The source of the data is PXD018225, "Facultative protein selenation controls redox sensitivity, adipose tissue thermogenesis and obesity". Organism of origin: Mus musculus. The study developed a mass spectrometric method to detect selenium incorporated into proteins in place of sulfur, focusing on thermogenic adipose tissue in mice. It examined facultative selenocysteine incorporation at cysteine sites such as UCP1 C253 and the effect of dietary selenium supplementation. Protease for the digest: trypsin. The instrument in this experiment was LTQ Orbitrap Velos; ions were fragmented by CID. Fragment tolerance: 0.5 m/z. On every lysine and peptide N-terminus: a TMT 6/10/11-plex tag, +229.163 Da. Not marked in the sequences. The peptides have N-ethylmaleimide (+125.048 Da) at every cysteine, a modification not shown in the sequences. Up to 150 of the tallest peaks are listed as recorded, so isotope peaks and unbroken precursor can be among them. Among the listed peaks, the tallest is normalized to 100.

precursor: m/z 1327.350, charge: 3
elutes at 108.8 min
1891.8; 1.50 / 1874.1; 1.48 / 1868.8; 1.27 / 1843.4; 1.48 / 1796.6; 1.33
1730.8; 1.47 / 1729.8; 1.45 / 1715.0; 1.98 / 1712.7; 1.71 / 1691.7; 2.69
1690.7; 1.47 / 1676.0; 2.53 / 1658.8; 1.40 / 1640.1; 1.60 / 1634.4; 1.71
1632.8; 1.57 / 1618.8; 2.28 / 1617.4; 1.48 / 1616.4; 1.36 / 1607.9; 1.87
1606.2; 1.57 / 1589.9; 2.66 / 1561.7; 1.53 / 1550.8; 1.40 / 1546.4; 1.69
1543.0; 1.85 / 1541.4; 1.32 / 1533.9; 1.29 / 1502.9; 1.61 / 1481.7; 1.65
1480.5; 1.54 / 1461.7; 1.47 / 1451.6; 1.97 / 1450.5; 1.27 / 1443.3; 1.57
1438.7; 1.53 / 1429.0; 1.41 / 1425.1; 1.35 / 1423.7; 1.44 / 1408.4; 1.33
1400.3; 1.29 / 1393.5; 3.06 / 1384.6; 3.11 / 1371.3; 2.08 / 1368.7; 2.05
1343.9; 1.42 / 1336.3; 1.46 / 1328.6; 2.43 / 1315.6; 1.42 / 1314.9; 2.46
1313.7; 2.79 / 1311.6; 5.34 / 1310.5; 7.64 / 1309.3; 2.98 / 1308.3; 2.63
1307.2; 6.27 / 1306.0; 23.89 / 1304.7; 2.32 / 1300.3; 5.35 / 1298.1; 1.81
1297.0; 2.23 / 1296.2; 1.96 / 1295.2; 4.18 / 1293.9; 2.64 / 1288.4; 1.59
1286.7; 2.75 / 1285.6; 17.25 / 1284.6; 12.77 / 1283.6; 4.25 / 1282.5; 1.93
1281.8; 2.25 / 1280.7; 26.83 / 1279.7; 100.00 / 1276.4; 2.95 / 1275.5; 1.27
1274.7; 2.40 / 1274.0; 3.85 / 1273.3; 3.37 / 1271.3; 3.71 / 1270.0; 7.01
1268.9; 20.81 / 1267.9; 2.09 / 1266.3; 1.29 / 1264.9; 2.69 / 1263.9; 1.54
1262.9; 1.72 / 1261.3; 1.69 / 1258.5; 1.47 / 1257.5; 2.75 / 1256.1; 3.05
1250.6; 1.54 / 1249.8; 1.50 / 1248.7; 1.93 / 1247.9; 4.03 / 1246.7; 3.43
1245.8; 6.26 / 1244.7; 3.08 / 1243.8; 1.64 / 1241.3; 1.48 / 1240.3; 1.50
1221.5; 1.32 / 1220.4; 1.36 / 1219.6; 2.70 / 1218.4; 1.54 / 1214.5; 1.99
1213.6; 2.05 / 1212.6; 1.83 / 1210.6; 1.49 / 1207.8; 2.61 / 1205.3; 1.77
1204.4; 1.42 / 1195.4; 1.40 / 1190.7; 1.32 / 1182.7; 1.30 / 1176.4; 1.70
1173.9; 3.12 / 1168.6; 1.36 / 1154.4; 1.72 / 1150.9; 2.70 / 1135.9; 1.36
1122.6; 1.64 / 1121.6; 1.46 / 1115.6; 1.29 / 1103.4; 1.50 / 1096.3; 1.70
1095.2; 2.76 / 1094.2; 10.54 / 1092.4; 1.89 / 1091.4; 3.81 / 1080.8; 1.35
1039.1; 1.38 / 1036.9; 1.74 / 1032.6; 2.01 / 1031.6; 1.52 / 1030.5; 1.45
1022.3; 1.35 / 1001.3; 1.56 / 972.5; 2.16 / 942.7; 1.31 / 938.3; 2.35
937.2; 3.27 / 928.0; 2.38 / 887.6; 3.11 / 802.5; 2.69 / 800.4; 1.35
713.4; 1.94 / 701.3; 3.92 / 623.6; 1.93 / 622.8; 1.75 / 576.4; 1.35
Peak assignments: 701.3 = y(6), 802.5 = y(7) +T, 1306.0 = y(11), 887.6 = b(7), 1244.7 = b(8) +K, 937.2 = b(13)^2, 1094.2 = b(17)^2, 1150.9 = b(18)^2 +I, 1207.8 = b(19)^2 +N, 1307.2 = y(11) M+1
Interpretation: SAVLISSKPGCFVAGADINM(ox)LSSCTTPQEATR via the M+1 peak - good, 90%; SAVLISSKPGCFVAGADIN(deam)M(ox)LSSCTTPQEATR - speculative, 10%
Deamidation and a 13C precursor both add about 1 Da.
Modifications: oxidation on M20 | Chemical formula: C165[13C]8H282N42[15N]2O56S3 | Intensity explained: 12% | Bond coverage: 9 of 31 | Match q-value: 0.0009 | Taxon: Mus musculus | Measured neutral mass: 3979.028 Da (M+1 peak) | Residues whose order the peaks leave open: S1-S7, P9-V13, A14-D17, M20-L21, S22-T25, P27-R32